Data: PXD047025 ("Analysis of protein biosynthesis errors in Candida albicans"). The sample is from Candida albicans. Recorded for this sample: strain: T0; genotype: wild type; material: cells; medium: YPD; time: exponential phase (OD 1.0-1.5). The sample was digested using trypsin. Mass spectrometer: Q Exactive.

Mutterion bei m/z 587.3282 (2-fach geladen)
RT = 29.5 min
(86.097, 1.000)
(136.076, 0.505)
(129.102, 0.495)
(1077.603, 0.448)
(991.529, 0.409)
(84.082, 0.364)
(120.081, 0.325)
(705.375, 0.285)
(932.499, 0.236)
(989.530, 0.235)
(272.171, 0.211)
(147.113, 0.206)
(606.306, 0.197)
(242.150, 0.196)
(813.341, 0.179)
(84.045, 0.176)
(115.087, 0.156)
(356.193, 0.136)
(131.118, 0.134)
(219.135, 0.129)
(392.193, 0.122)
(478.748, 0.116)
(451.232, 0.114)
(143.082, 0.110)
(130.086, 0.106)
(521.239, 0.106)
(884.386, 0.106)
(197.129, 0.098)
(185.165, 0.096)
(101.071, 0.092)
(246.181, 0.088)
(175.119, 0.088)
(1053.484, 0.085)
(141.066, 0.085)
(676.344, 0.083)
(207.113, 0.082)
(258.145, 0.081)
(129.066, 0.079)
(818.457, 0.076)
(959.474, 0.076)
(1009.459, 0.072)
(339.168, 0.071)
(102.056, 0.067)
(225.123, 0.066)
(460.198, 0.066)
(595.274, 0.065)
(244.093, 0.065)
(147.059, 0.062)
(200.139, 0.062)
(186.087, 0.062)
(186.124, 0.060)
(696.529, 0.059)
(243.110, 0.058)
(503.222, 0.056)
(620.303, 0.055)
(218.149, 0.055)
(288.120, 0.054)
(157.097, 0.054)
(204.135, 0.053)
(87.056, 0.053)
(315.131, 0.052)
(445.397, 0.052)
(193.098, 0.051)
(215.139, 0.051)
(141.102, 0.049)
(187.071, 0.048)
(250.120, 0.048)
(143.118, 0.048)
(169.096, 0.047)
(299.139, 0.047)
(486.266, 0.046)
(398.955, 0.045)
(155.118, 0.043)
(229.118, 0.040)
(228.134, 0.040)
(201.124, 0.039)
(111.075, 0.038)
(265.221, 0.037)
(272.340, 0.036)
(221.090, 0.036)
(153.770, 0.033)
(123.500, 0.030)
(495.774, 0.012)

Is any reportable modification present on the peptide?
No, none to report.

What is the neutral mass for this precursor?
Neutral mass: 1172.642 Da; formula: (m/z − 1.00728) × 2.

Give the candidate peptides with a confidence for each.
IQNIVGSTDVK - high

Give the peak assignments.
84.05 Q-NH3 immonium; 84.08 K-NH3 immonium; 86.10 L/I immonium; 87.06 N immonium; 101.07 Q immonium; 129.10 y1-H2O; 130.09 y1-NH3; 147.11 y1; 225.12 b2-NH3; 242.15 b2; 246.18 y2; 339.17 b3-NH3; 356.19 b3; 606.31 y6; 705.38 y7; 818.46 y8; 932.50 y9

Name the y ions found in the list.
y1, y2, y6, y7, y8 and y9.

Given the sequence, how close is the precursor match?
Compared with the calculated m/z (587.3273), the error amounts to +1.5 ppm.